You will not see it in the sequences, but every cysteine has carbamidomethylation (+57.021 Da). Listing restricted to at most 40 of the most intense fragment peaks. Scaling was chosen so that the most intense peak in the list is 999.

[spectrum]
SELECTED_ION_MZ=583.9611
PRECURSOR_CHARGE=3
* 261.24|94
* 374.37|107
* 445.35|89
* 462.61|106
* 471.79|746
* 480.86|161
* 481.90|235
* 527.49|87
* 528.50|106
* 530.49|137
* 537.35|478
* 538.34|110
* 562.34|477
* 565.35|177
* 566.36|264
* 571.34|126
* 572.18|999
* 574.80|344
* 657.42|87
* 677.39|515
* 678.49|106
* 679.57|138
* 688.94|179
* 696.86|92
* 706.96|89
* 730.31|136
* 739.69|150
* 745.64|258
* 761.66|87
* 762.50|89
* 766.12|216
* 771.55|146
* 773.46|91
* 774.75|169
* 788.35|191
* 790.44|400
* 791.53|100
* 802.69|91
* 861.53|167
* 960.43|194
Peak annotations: y2 (261.24), y3 (374.37), b9(2+) (445.35), b10-H2O(2+) (471.79), b10(2+) (480.86), y9(2+) (481.90), b11-H2O(2+) (528.50), b11(2+) (537.35), y5 (562.34), b7-H2O (657.42), y6 (677.39), y6 M+1 (678.49), b14(2+) (688.94), y14(2+) (739.69), b15(2+) (745.64), y15-H2O(2+) (766.12), y7-NH3 (773.46), b8 (788.35), y7 (790.44), y7 M+1 (791.53), b16(2+) (802.69), y8 (861.53), b10 (960.43)
Rank 1: NSASSDLLTAIDGMINK (prob. 0.99)
PTMs: none | Molecular formula: C72H124N20O28S | Theoretical neutral mass: 1748.8615 Da | Share of listed intensity explained: 61% | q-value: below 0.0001 | From protein: Putative asparaginyl-tRNA synthetase, mitochondrial (CGI_10000630, K1Q847) | Protein positions: 269-285 | Protein's organism: Magallana gigas | Residues the ladder does not order: N1-A3, S4-L8, G13-M14

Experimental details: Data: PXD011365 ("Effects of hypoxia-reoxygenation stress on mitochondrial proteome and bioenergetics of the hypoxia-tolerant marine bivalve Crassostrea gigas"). Species: Magallana gigas. Cleavage enzyme: trypsin. Fragment m/z values are accurate only to about 0.5.